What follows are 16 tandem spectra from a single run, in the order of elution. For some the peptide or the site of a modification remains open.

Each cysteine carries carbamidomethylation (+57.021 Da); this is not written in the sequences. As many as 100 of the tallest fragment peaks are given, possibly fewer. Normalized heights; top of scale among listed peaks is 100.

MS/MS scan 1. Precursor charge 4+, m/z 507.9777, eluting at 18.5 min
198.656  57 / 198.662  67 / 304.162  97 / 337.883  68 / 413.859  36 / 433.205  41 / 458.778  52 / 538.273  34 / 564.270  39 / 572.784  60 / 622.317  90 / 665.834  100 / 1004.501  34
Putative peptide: GAAGENTSVS(ph)AGEEKKEER [probable]
Theoretical neutral mass: 2027.8797 Da
Fragment matches:
304.16 → y2
433.21 → y3
1004.50 → y8
538.27 → y9^2
572.78 → y10-H3PO4^2
622.32 → y11-H3PO4^2
665.83 → y12-H3PO4^2

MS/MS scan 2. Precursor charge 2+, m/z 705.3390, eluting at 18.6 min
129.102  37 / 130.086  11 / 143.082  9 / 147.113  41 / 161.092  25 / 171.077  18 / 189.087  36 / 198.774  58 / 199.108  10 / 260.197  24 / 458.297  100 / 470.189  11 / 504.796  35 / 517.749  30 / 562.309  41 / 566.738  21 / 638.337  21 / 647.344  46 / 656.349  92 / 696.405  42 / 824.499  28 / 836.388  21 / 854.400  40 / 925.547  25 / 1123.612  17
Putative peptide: STDT(ph)TKTHPTIK [confident]
Theoretical neutral mass: 1408.6599 Da
Fragment matches:
147.11 → y1
260.20 → y2
458.30 → y4
696.41 → y6
824.50 → y7
925.55 → y8
189.09 → b2
129.10 → y1-H2O
130.09 → y1-NH3
504.80 → y9-H3PO4^2
1123.61 → y10-H3PO4
562.31 → y10-H3PO4^2
171.08 → b2-H2O
854.40 → b8-H3PO4
566.74 → b10-H2O^2
161.09 → a2
656.35 → precursor-H3PO4^2
199.11 → int. PT

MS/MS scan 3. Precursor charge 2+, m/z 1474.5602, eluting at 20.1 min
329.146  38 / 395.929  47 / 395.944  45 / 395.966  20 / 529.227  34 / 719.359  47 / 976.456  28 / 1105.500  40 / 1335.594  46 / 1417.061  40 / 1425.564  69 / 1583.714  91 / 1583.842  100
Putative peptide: AQEAEAQS(ph)EDDDEDTEEEQGEEKEK [probable]
Theoretical neutral mass: 2947.0888 Da
Fragment matches:
719.36 → y6
976.46 → y8
1105.50 → y9
1335.59 → y11
329.15 → b3
529.23 → b5
1425.56 → precursor-H3PO4^2

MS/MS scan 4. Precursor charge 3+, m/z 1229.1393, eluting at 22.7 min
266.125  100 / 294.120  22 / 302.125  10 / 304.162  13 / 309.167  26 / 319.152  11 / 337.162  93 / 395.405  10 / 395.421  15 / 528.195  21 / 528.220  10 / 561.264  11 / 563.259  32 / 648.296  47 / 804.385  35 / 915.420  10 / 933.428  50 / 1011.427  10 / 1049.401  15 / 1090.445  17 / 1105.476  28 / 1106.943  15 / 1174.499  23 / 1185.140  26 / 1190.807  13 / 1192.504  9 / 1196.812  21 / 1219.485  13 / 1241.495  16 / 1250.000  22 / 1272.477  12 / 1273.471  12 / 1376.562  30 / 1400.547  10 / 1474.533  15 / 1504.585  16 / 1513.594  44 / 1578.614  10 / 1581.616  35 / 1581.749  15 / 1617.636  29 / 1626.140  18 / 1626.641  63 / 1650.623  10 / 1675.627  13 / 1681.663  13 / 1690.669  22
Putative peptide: AHGAPEPEGEDEKSGPCSSSSDSDS(ph)GDEGVSQEER [probable]
Theoretical neutral mass: 3684.3915 Da
Fragment matches:
304.16 → y2
561.26 → y4
648.30 → y5
804.39 → y7
933.43 → y8
1105.48 → y10
1272.48 → y11
1474.53 → y13
266.13 → b3
337.16 → b4
563.26 → b6
1090.45 → b11
1219.49 → b12
915.42 → y8-H2O
1174.50 → y11-H3PO4
1376.56 → y13-H3PO4
1578.61 → y15-H3PO4
1626.14 → y31-H3PO4^2
319.15 → b4-H2O
309.17 → a4
528.20 → int. PEGED
1273.47 → y11 M+1
1626.64 → y31-H3PO4^2 M+1

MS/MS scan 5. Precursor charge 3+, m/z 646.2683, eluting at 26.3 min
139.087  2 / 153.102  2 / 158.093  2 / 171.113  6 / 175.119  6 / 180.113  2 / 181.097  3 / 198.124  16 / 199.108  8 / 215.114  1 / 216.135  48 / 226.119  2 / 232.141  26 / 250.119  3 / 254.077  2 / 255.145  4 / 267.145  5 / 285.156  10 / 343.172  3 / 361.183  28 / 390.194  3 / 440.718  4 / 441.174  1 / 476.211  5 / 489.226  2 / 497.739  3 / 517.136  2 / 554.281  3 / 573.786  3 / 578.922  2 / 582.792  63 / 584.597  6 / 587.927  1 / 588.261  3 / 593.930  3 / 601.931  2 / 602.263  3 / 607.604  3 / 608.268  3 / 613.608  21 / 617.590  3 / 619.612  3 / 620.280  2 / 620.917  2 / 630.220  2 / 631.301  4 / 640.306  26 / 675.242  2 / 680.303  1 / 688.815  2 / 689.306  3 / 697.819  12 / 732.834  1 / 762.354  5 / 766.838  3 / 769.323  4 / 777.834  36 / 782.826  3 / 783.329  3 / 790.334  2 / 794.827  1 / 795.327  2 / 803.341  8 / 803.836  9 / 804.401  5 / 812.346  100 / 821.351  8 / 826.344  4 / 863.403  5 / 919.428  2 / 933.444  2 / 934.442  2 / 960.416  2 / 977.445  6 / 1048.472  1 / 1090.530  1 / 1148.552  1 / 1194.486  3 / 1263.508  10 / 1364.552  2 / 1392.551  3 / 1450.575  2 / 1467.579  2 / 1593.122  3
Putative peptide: SKS(ph)CDDGLNTFRDEGR [probable]; alternatively S(ph)KSCDDGLNTFRDEGR [unlikely]
These differ only in where the modification sits.
Theoretical neutral mass: 1935.7782 Da
Fragment matches, assuming the first:
175.12 → y1
232.14 → y2
361.18 → y3
181.10 → y3^2
476.21 → y4
390.19 → y6^2
440.72 → y7^2
497.74 → y8^2
554.28 → y9^2
582.79 → y10^2
640.31 → y11^2
697.82 → y12^2
777.83 → y13^2
216.14 → b2
158.09 → y1-NH3
215.11 → y2-NH3
343.17 → y3-H2O
762.35 → y6-NH3
863.40 → y7-NH3
977.45 → y8-NH3
489.23 → y8-NH3^2
1090.53 → y9-NH3
573.79 → y10-H2O^2
631.30 → y11-H2O^2
688.82 → y12-H2O^2
689.31 → y12-NH3^2
769.32 → y13-NH3^2
812.35 → y14-H3PO4^2
198.12 → b2-H2O
199.11 → b2-NH3
285.16 → b3-H3PO4
675.24 → b6-H3PO4
613.61 → precursor-H3PO4^3
171.11 → int. GL

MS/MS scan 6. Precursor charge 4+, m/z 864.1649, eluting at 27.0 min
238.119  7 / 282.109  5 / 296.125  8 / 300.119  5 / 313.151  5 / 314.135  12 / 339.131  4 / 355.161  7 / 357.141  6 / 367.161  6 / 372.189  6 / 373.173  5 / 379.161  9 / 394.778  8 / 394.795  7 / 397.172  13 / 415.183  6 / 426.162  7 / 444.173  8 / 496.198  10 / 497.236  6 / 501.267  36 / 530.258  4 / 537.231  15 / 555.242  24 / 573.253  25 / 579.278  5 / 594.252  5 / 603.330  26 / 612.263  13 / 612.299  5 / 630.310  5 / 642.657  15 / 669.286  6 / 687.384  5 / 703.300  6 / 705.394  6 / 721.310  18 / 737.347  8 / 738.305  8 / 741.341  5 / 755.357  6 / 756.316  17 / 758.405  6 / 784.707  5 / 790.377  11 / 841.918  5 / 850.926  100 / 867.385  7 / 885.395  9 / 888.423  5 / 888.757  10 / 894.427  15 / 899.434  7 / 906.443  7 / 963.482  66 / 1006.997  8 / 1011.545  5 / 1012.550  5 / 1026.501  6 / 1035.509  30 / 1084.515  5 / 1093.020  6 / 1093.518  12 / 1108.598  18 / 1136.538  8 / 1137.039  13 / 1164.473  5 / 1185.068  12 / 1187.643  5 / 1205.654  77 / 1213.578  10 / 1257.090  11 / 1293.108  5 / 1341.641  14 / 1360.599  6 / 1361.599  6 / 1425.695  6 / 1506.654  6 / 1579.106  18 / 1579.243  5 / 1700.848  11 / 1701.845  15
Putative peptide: SLPESTSAPASGPSDGSPQPCTHPPGPVKEPQEK [probable]
Theoretical neutral mass: 3452.6154 Da
Fragment matches:
501.27 → y4
630.31 → y5
758.41 → y6
1011.55 → y9
1108.60 → y10
1205.65 → y11
603.33 → y11^2
1700.85 → y15
850.93 → y15^2
963.48 → y17^2
642.66 → y17^3
1007.00 → y18^2
1035.51 → y19^2
1093.02 → y20^2
1136.54 → y21^2
1185.07 → y22^2
790.38 → y22^3
1213.58 → y23^2
1257.09 → y24^2
894.43 → y26^3
612.30 → y5-H2O
1187.64 → y11-H2O
841.92 → y15-H2O^2
906.44 → y16-NH3^2
1026.50 → y19-H2O^2
1084.52 → y20-NH3^2
755.36 → b8-H2O
282.11 → int. PSD-H2O
296.13 → int. PES-H2O
300.12 → int. PSD
313.15 → int. SPQ
314.14 → int. PES
355.16 → int. EPQ
357.14 → int. GPSD
415.18 → int. PEST
444.17 → int. PSDGS
496.20 → int. PCTH
497.24 → int. PASGPS
573.25 → int. PESTSA
721.31 → int. PQPCTH
1012.55 → y9 M+1
1093.52 → y20^2 M+1
1137.04 → y21^2 M+1
1701.85 → y15 M+1

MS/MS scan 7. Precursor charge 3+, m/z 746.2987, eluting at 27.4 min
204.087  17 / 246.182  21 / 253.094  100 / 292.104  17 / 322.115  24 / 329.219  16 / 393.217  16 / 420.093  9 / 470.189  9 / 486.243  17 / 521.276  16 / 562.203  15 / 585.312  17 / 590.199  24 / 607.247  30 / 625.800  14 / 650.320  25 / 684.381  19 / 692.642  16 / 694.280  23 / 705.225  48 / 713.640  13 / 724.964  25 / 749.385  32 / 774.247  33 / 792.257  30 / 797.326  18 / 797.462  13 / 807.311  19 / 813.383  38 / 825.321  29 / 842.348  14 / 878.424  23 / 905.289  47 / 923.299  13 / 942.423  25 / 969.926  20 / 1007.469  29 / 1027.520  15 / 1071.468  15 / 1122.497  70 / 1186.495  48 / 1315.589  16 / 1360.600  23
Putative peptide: HDS(ph)GLDSMKDEEYEQM(ox)VK [confident]
Theoretical neutral mass: 2235.8701 Da
Fragment matches:
246.18 → y2
393.22 → y3
521.28 → y4
650.32 → y5
813.38 → y6
942.42 → y7
1071.47 → y8
1186.50 → y9
253.09 → b2
420.09 → b3
590.20 → b5
705.23 → b6
792.26 → b7
923.30 → b8
329.22 → y3-CH4SO
749.39 → y6-CH4SO
878.42 → y7-CH4SO
1007.47 → y8-CH4SO
1122.50 → y9-CH4SO
322.12 → b3-H3PO4
607.25 → b6-H3PO4
694.28 → b7-H3PO4
774.25 → b7-H2O
825.32 → b8-H3PO4
905.29 → b8-H2O
562.20 → a5
713.64 → precursor-H3PO4^3
724.96 → precursor-CH4SO^3

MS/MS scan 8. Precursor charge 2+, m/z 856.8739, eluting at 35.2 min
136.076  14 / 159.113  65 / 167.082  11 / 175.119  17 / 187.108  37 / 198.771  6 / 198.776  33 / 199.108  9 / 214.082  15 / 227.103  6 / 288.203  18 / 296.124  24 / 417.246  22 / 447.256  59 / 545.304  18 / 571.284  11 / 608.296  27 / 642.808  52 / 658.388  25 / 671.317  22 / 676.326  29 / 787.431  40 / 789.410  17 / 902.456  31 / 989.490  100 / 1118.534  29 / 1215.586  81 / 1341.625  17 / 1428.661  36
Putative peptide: SVSGS(ph)PESDELQELR [confident]
Theoretical neutral mass: 1711.7302 Da
Fragment matches:
175.12 → y1
288.20 → y2
417.25 → y3
545.30 → y4
658.39 → y5
787.43 → y6
902.46 → y7
989.49 → y8
1118.53 → y9
1215.59 → y10
608.30 → y10^2
187.11 → b2
642.81 → y11-H3PO4^2
1341.63 → y12-H3PO4
671.32 → y12-H3PO4^2
1428.66 → y13-H3PO4
159.11 → a2
199.11 → int. PE-CO
227.10 → int. PE

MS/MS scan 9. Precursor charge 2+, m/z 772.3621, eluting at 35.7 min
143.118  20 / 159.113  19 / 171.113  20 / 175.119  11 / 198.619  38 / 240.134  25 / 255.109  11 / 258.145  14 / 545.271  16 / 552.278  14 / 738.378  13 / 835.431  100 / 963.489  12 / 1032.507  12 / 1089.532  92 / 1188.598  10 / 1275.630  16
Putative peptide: AVSVGS(ph)QPSVFTER [confident]
Theoretical neutral mass: 1542.7079 Da
Fragment matches:
175.12 → y1
552.28 → y4
738.38 → y6
835.43 → y7
963.49 → y8
171.11 → b2
258.15 → b3
1032.51 → y9-H3PO4
1089.53 → y10-H3PO4
545.27 → y10-H3PO4^2
1188.60 → y11-H3PO4
1275.63 → y12-H3PO4
240.13 → b3-H2O
143.12 → a2

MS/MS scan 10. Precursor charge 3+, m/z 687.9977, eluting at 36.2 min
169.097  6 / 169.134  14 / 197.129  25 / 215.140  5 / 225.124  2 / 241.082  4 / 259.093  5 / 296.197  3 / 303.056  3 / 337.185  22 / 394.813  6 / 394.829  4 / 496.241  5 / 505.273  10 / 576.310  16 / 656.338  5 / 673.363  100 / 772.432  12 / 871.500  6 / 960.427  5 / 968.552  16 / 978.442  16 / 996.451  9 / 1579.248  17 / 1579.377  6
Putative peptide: ELEEVS(ph)PETPVVPATTQR [likely]; alternatively ELEEVSPET(ph)PVVPATTQR [unlikely]
These differ only in where the modification sits.
Fragment matches, assuming the first:
505.27 → y4
576.31 → y5
673.36 → y6
337.19 → y6^2
772.43 → y7
871.50 → y8
968.55 → y9
656.34 → y6-NH3
225.12 → b2-H2O
996.45 → b9-H3PO4
215.14 → a2
169.10 → int. PA
169.13 → int. PV-CO
197.13 → int. PV
241.08 → int. EE-H2O
259.09 → int. EE
296.20 → int. PVV

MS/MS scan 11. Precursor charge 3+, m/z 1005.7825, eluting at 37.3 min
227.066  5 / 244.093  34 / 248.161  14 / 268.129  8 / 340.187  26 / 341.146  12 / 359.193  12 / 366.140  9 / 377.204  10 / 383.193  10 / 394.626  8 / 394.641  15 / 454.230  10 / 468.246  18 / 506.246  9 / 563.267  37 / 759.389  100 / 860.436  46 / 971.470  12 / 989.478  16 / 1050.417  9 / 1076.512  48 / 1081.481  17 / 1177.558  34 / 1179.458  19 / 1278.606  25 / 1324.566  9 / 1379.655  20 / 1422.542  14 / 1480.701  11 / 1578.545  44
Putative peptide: DQPLEQS(ph)NSDVEITTTTSETPVGEETK [possible]; alternatively DQPLEQSNS(ph)DVEITTTTSETPVGEETK [possible]
These differ only in where the modification sits.
Fragment matches, assuming the first:
248.16 → y2
377.20 → y3
506.25 → y4
563.27 → y5
759.39 → y7
860.44 → y8
989.48 → y9
1076.51 → y10
1177.56 → y11
1278.61 → y12
1379.66 → y13
1480.70 → y14
244.09 → b2
341.15 → b3
454.23 → b4
1422.54 → b12
359.19 → y3-H2O
971.47 → y9-H2O
227.07 → b2-NH3
1324.57 → b12-H3PO4
340.19 → int. PLE
383.19 → int. PVGE
468.25 → int. QPLE

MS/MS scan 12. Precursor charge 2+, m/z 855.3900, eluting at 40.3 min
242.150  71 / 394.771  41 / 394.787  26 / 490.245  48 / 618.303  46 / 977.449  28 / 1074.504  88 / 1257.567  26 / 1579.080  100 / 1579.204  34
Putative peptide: LQINS(ph)PPFDQPMSR [probable]
Theoretical neutral mass: 1708.7644 Da
Fragment matches:
490.25 → y4
618.30 → y5
1074.50 → y9
242.15 → b2
977.45 → b8
1257.57 → y11-H3PO4

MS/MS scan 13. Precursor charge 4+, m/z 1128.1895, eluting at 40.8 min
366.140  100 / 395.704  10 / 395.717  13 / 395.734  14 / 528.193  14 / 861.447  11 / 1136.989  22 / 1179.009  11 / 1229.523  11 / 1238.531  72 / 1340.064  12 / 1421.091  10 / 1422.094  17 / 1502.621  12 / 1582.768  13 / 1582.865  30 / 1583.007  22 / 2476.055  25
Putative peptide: unidentified

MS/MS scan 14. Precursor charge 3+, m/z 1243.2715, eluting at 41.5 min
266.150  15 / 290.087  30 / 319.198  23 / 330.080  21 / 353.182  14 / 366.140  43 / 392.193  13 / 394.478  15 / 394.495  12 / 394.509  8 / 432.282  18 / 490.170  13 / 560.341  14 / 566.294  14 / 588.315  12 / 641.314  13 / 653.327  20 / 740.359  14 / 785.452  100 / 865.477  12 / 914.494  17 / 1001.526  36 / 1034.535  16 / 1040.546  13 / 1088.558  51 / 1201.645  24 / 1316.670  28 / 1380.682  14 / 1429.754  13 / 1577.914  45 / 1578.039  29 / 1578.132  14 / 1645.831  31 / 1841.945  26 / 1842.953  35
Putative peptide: LVSPPASAAASSPSSSPS(ph)PQPVSELDLSSEPQQLTAK [unlikely]; alternatively LVSPPASAAASSPSSS(ph)PSPQPVSELDLSSEPQQLTAK [unlikely]; alternatively LVSPPASAAASS(ph)PSSSPSPQPVSELDLSSEPQQLTAK [unlikely]; alternatively LVSPPASAAASSPSS(ph)SPSPQPVSELDLSSEPQQLTAK [unlikely]
These differ only in where the modification sits.
Fragment matches, assuming the first:
319.20 → y3
432.28 → y4
560.34 → y5
785.45 → y7
914.49 → y8
1001.53 → y9
1088.56 → y10
1201.65 → y11
1316.67 → y12
1429.75 → y13
1645.83 → y15
1841.95 → y17
865.48 → b10
266.15 → int. PPA
353.18 → int. SPPA
490.17 → int. PS(ph)PQ
641.31 → int. PVSELD
1842.95 → y17 M+1

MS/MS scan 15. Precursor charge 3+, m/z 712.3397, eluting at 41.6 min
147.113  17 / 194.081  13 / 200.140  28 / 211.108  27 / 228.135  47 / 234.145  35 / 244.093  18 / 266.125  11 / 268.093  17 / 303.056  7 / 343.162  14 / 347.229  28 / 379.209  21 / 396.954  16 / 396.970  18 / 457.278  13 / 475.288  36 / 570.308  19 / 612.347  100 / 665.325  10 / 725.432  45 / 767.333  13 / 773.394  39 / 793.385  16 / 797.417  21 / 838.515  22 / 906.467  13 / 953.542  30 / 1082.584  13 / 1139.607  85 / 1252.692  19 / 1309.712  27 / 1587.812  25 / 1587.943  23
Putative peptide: VQDTS(ph)NTGLGEDIIHQLSK [probable]; alternatively VQDTSNT(ph)GLGEDIIHQLSK [unlikely]
These differ only in where the modification sits.
Theoretical neutral mass: 2133.9943 Da
Fragment matches, assuming the first:
147.11 → y1
234.15 → y2
347.23 → y3
475.29 → y4
612.35 → y5
725.43 → y6
838.52 → y7
953.54 → y8
1082.58 → y9
1139.61 → y10
570.31 → y10^2
1252.69 → y11
1309.71 → y12
228.14 → b2
343.16 → b3
457.28 → y4-H2O
797.42 → y15-H3PO4^2
211.11 → b2-NH3
200.14 → a2
244.09 → int. QD
266.13 → int. HQ
379.21 → int. IHQ

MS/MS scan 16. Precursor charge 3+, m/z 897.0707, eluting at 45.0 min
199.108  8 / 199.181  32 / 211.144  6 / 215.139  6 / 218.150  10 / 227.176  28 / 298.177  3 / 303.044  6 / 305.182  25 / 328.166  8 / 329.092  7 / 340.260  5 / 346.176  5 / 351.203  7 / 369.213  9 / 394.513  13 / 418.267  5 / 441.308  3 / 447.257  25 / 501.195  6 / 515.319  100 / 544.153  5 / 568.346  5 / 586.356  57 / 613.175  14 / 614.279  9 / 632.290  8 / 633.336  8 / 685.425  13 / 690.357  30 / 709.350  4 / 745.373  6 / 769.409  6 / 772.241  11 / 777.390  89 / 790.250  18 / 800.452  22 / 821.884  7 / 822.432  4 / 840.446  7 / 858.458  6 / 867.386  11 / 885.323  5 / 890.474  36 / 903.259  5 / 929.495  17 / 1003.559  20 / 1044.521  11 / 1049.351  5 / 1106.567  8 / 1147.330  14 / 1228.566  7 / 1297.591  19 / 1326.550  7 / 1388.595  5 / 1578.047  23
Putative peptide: LILTDSGSAPTFCS(ph)DDEDVAPLSAK [confident]
Theoretical neutral mass: 2688.1878 Da
Fragment matches:
218.15 → y2
305.18 → y3
418.27 → y4
515.32 → y5
586.36 → y6
685.43 → y7
800.45 → y8
929.50 → y9
1044.52 → y10
1326.55 → y12
227.18 → b2
340.26 → b3
441.31 → b4
858.46 → b9
568.35 → y6-H2O
1228.57 → y12-H3PO4
1388.60 → y13-H3PO4
867.39 → y16-H3PO4^2
769.41 → b8-H2O
840.45 → b9-H2O
199.18 → a2
199.11 → int. PT
211.14 → int. PL
215.14 → int. LT
298.18 → int. PLS
328.17 → int. PTF-H2O
346.18 → int. PTF
369.21 → int. APLS

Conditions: Taxon: Homo sapiens. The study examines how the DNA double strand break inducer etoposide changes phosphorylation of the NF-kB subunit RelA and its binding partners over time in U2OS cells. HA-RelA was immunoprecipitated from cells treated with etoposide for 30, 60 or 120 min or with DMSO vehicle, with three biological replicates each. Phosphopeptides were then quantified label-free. The protease used was trypsin. Acquisition details: instrument Q Exactive HF, fragmentation HCD.